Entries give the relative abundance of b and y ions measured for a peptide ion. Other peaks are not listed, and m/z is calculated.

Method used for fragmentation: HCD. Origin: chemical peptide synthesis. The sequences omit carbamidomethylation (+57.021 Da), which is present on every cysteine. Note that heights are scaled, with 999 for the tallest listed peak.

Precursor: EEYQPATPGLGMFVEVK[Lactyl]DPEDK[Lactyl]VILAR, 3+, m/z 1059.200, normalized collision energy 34
• 175.119 212 <y1>
• 246.156 135 <y2>
• 259.092 146 <b2>
• 359.240 108 <y3>
• 422.156 59 <b3>
• 472.324 126 <y4>
• 550.214 47 <b4>
• 556.819 152 <y9++>
• 571.393 59 <y5>
• 718.304 42 <b6>
• 771.509 118 <y6>
• 819.352 87 <b7>
• 886.536 81 <y7>
• 1015.578 45 <y8>
• 1045.546 37 <y17++>
• 1112.631 999 <y9>
• 1179.125 33 <y20++>
• 1227.658 382 <y10>
• 1229.649 104 <y21++>
• 1427.774 226 <y11>
• 1526.842 87 <y12>
• 1655.885 71 <y13>

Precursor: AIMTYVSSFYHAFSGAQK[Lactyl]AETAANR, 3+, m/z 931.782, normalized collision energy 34
• 175.119 67 <y1>
• 185.128 24 <b2>
• 316.169 2 <b3>
• 360.199 5 <y3>
• 417.217 3 <b4>
• 431.236 3 <y4>
• 532.284 7 <y5>
• 661.326 8 <y6>
• 732.363 12 <y7>
• 815.900 3 <y15++>
• 853.412 8 <b8>
• 897.432 14 <y16++>
• 932.480 999 <y8>
• 1057.998 4 <y19++>
• 1060.538 4 <y9>
• 1131.575 3 <y10>
• 1188.597 8 <y11>
• 1189.064 3 <y21++>
• 1239.588 3 <y22++>
• 1275.629 12 <y12>
• 1305.108 2 <y23++>
• 1422.697 13 <y13>
• 1493.734 10 <y14>
• 1630.793 9 <y15>

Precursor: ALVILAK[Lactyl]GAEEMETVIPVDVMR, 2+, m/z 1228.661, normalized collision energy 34
• 175.119 89 <y1>
• 185.128 142 <b2>
• 284.197 272 <b3>
• 306.159 51 <y2>
• 397.281 193 <b4>
• 405.228 312 <y3>
• 510.365 91 <b5>
• 520.255 76 <y4>
• 581.402 85 <b6>
• 619.323 11 <y5>
• 716.376 999 <y6>
• 781.518 79 <b7>
• 829.460 318 <y7>
• 838.540 52 <b8>
• 909.577 31 <b9>
• 928.528 77 <y8>
• 1029.576 155 <y9>
• 1038.619 27 <b10>
• 1158.619 98 <y10>
• 1167.662 25 <b11>
• 1289.659 146 <y11>
• 1298.702 11 <b12>
• 1418.702 120 <y12>
• 1547.744 101 <y13>
• 1618.781 90 <y14>
• 1675.803 331 <y15>
• 1875.919 100 <y16>
• 1946.956 84 <y17>

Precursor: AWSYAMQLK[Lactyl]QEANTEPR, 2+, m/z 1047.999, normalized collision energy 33
• 175.119 252 <y1>
• 258.124 418 <b2>
• 272.172 999 <y2>
• 345.156 222 <b3>
• 401.214 115 <y3>
• 502.262 126 <y4>
• 508.219 63 <b4>
• 579.256 141 <b5>
• 616.305 268 <y5>
• 687.342 417 <y6>
• 710.297 66 <b6>
• 816.385 385 <y7>
• 944.443 674 <y8>
• 951.439 76 <b8>
• 1144.559 959 <y9>
• 1257.643 701 <y10>
• 1385.702 565 <y11>
• 1516.742 462 <y12>
• 1587.780 347 <y13>
• 1750.843 58 <y14>
• 1837.875 106 <y15>

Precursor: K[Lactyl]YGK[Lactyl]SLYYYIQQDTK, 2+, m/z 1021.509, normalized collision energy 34
• 147.113 200 <y1>
• 248.160 407 <y2>
• 363.187 242 <y3>
• 364.187 804 <b2>
• 421.208 999 <b3>
• 491.246 404 <y4>
• 619.305 590 <y5>
• 621.324 253 <b4>
• 732.389 513 <y6>
• 895.452 557 <y7>
• 1058.515 652 <y8>
• 1221.579 591 <y9>
• 1334.663 248 <y10>
• 1421.695 473 <y11>
• 1423.714 150 <b10>
• 1678.832 225 <y13>
• 1679.832 320 <b12>

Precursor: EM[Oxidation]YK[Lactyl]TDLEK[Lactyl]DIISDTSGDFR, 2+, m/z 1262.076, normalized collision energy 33
• 175.119 234 <y1>
• 277.085 245 <b2>
• 322.187 999 <y2>
• 440.149 105 <b3>
• 494.236 94 <y4>
• 581.268 117 <y5>
• 640.265 98 <b4>
• 682.315 308 <y6>
• 797.342 122 <y7>
• 884.374 760 <y8>
• 997.458 386 <y9>
• 1110.543 289 <y10>
• 1225.570 395 <y11>
• 1425.686 352 <y12>
• 1554.728 145 <y13>
• 1782.839 144 <y15>

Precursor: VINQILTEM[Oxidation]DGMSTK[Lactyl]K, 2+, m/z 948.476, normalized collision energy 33
• 147.113 135 <y1>
• 213.160 790 <b2>
• 327.203 521 <b3>
• 347.229 452 <y2>
• 448.277 340 <y3>
• 455.261 999 <b4>
• 535.309 685 <y4>
• 568.345 325 <b5>
• 664.807 29 <y11++>
• 666.349 150 <y5>
• 681.429 40 <b6>
• 723.371 799 <y6>
• 838.398 334 <y7>
• 985.433 356 <y8>
• 1114.475 338 <y9>
• 1215.523 758 <y10>
• 1230.604 29 <b11>
• 1328.607 926 <y11>
• 1441.691 228 <y12>
• 1683.793 26 <y14>

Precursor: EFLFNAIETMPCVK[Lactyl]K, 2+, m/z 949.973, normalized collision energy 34
• 147.113 143 <y1>
• 277.118 999 <b2>
• 347.229 581 <y2>
• 390.202 311 <b3>
• 446.297 259 <y3>
• 537.271 35 <b4>
• 681.841 24 <y11++>
• 722.351 114 <b6>
• 835.435 100 <b7>
• 1065.525 326 <b9>
• 1752.833 25 <b14>

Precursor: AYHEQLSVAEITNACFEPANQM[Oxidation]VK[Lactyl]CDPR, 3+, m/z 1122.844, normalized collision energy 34
• 175.119 178 <y1>
• 272.172 999 <y2>
• 372.167 64 <b3>
• 501.209 58 <b4>
• 629.268 79 <b5>
• 671.836 21 <b12++>
• 742.352 119 <b6>
• 764.376 46 <b14++>
• 829.384 63 <b7>
• 928.452 78 <b8>
• 999.489 99 <b9>
• 1128.532 245 <b10>
• 1241.616 57 <b11>
• 1456.707 43 <b13>
• 1527.744 47 <b14>

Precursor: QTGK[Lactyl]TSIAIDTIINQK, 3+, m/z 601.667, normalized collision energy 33
• 138.089 6 <y2++>
• 147.113 86 <y1>
• 230.114 44 <b2>
• 244.129 24 <b4++>
• 275.171 155 <y2>
• 287.135 64 <b3>
• 294.653 20 <b5++>
• 308.195 11 <y5++>
• 338.169 53 <b6++>
• 389.214 733 <y3>
• 394.711 49 <b7++>
• 416.232 17 <y7++>
• 430.230 118 <b8++>
• 486.772 17 <b9++>
• 487.251 97 <b4>
• 502.298 881 <y4>
• 544.285 10 <b10++>
• 588.299 129 <b5>
• 594.809 12 <b11++>
• 615.382 309 <y5>
• 675.331 232 <b6>
• 716.430 484 <y6>
• 788.415 161 <b7>
• 831.457 999 <y7>
• 859.452 236 <b8>
• 944.541 324 <y8>
• 972.536 24 <b9>
• 1015.578 225 <y9>
• 1087.563 32 <b10>
• 1128.662 13 <y10>
• 1188.611 10 <b11>

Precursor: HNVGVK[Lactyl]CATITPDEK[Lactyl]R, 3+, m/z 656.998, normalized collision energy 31
• 175.119 999 <y1>
• 252.109 145 <b2>
• 351.178 185 <b3>
• 354.195 297 <b6++>
• 358.682 728 <y5++>
• 375.235 170 <y2>
• 409.206 81 <y6++>
• 434.211 20 <b7++>
• 469.729 194 <b8++>
• 504.278 330 <y3>
• 507.267 457 <b5>
• 619.305 465 <y4>
• 675.845 10 <b12++>
• 707.383 308 <b6>
• 716.357 400 <y5>
• 797.880 18 <b14++>
• 817.405 720 <y6>
• 867.414 92 <b7>
• 930.489 93 <y7>
• 1031.537 247 <y8>
• 1039.499 59 <b9>
• 1102.574 123 <y9>
• 1594.753 61 <b14>

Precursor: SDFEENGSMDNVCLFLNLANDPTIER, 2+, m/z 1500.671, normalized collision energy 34
• 175.119 372 <y1>
• 304.162 102 <y2>
• 615.346 999 <y5>
• 844.416 90 <y7>
• 915.453 152 <y8>
• 1142.580 173 <y10>
• 1255.664 113 <y11>
• 1402.733 86 <y12>

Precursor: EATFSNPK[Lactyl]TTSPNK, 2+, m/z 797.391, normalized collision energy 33
• 147.113 60 <y1>
• 201.087 174 <b2>
• 261.156 65 <y2>
• 302.135 131 <b3>
• 358.208 311 <y3>
• 445.241 199 <y4>
• 472.756 178 <y8++>
• 536.235 14 <b5>
• 546.288 176 <y5>
• 647.336 261 <y6>
• 847.452 87 <y7>
• 944.505 999 <y8>
• 1058.548 283 <y9>
• 1145.580 393 <y10>
• 1292.648 175 <y11>
• 1393.696 56 <y12>

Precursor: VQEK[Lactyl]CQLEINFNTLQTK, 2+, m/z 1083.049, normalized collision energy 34
• 147.113 165 <y1>
• 228.134 999 <b2>
• 248.160 435 <y2>
• 357.177 588 <b3>
• 376.219 379 <y3>
• 489.303 319 <y4>
• 557.293 299 <b4>
• 590.351 290 <y5>
• 600.800 70 <b9++>
• 704.394 484 <y6>
• 851.462 352 <y7>
• 965.505 702 <y8>
• 1078.589 564 <y9>
• 1207.632 679 <y10>
• 1320.716 407 <y11>
• 1448.774 117 <y12>